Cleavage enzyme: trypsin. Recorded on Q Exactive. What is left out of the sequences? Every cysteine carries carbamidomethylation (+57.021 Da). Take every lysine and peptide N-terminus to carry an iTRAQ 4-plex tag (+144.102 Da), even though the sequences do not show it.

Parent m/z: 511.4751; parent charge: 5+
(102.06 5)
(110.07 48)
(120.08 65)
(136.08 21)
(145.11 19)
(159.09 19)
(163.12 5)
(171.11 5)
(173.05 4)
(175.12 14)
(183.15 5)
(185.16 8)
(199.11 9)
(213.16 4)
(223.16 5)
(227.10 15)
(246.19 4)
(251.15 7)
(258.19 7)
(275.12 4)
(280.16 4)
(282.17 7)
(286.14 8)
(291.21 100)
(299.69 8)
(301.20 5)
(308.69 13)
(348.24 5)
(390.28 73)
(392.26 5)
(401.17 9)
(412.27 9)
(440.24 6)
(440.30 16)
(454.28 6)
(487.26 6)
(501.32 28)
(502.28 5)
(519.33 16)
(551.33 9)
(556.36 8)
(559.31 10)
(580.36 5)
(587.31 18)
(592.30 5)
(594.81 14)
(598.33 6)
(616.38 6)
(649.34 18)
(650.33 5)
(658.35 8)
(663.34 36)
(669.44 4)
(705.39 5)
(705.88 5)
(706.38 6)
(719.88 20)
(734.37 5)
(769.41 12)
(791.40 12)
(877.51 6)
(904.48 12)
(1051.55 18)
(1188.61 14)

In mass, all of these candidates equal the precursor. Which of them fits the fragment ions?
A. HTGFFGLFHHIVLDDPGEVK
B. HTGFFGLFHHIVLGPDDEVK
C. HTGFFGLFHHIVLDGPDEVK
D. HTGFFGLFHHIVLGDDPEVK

D, namely HTGFFGLFHHIVLGDDPEVK.

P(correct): 99%
Peak annotations:
imm. E 102.06
imm. H 110.07
imm. F 120.08
cleaved tag 145.11
int(GL) 171.11
int(GD) 173.05
int(IV-CO) 185.16
int(PE-CO) 199.11
int(IV) 213.16
int(HI-CO) 223.16
int(PE) 227.10
int(HI) 251.15
int(HH) 275.12
b(1) 282.17
int(LGD) 286.14
y(1) 291.21
y(4)-H2O^2 299.69
y(4)^2 308.69
y(2) 390.28
int(LGDD) 401.17
b(3) 440.24
y(3)-H2O 501.32
y(3) 519.33
a(4) 559.31
b(4) 587.31
b(9)^2 594.81
y(4) 616.38
b(10)^2 663.34
y(17)^3 705.39
a(5) 706.38
b(11)^2 719.88
b(5) 734.37
b(12)^2 769.41
b(6) 791.40
b(7) 904.48
b(8) 1051.55
b(9) 1188.61